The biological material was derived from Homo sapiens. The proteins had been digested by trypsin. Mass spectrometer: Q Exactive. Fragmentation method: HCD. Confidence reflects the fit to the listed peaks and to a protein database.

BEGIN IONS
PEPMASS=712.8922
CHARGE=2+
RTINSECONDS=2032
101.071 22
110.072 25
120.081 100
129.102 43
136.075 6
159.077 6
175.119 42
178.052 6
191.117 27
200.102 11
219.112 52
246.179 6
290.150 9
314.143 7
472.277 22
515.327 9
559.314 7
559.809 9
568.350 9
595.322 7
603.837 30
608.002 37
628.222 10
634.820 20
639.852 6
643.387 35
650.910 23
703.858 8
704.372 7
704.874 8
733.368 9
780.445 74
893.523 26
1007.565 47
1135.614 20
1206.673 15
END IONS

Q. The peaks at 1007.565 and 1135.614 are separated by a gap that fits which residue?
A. The gap amounts to 128.049; the matching residue is glutamine (Q) at residue mass 128.059.

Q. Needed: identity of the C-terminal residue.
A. R = arginine.

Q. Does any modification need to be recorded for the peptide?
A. No modification to report.

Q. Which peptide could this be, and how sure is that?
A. FAAQNLHQNLIR (0.99)

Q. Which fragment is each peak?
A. 101.07 immonium Q, 110.07 immonium H, 120.08 immonium F, 175.12 y1, 191.12 a2, 200.10 int(AQ), 219.11 b2, 290.15 b3, 314.14 int(AQN), 515.33 y4, 559.81 y9-NH3++, 595.32 y10-NH3++, 603.84 y10++, 643.39 y5, 704.37 precursor-NH3++, 704.87 precursor-NH3++ iso1, 780.45 y6, 893.52 y7, 1007.57 y8, 1135.61 y9, 1206.67 y10

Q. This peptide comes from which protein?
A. Integrin-linked kinase-associated serine/threonine phosphatase 2C (ILKAP, Q9H0C8), residues 162 to 173.

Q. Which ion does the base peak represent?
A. The ion observed at m/z 120.081 is immonium F. It represents the immonium ion of phenylalanine.